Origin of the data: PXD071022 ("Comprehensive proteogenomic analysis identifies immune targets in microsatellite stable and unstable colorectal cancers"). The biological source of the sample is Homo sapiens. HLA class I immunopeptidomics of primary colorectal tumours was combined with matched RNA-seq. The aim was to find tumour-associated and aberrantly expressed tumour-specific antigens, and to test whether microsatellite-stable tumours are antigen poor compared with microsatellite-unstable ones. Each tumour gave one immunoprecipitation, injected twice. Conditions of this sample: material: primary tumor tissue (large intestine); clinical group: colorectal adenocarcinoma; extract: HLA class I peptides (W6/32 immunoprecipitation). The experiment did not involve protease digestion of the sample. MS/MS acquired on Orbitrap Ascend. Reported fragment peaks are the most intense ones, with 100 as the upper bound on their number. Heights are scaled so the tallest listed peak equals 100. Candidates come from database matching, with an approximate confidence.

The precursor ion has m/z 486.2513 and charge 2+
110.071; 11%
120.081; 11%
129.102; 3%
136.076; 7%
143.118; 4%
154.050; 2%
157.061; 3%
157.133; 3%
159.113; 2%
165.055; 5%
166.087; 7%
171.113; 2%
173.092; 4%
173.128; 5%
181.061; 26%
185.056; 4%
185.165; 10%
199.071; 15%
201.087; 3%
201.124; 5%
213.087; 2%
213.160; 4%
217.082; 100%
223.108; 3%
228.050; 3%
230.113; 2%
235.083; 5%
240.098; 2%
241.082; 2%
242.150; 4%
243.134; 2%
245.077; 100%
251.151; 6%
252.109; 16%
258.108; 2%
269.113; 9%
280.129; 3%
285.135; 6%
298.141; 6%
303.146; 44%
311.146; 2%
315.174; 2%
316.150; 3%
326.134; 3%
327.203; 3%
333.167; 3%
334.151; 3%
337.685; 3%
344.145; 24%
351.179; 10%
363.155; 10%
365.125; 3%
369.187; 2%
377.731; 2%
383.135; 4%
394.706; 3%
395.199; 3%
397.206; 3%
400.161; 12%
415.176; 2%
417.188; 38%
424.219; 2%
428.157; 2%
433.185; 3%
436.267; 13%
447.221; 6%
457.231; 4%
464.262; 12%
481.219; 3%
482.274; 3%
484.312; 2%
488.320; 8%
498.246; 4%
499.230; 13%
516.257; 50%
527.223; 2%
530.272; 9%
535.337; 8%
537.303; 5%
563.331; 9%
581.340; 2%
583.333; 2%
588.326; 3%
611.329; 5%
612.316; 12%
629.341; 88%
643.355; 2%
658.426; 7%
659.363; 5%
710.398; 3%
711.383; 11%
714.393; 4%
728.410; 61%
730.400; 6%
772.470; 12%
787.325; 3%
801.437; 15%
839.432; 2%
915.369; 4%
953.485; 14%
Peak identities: 110.071 is imm. H, 120.081 is imm. F, 166.087 is y1, 230.113 is a2, 240.098 is b2-H2O, 241.082 is b2-NH3, 258.108 is b2, 280.129 is y2, 337.685 is b6-H2O++, 394.706 is b7-H2O++, 395.199 is b7-NH3++, 400.161 is y3-NH3, 417.188 is y3, 424.219 is b4-H2O, 530.272 is y4, 537.303 is b5-H2O, 643.355 is y5, 714.393 is y6
First choice: QEAILHNF
Match confidence: highly likely, 90%
Modified residues: none
Explained intensity: 12%
Bond coverage: 6 of 7
From protein: Proliferation marker protein Ki-67 (MKI67, P46013)
Residues: 56-63
Taxon: Homo sapiens
Order taken from the database: Q1-E2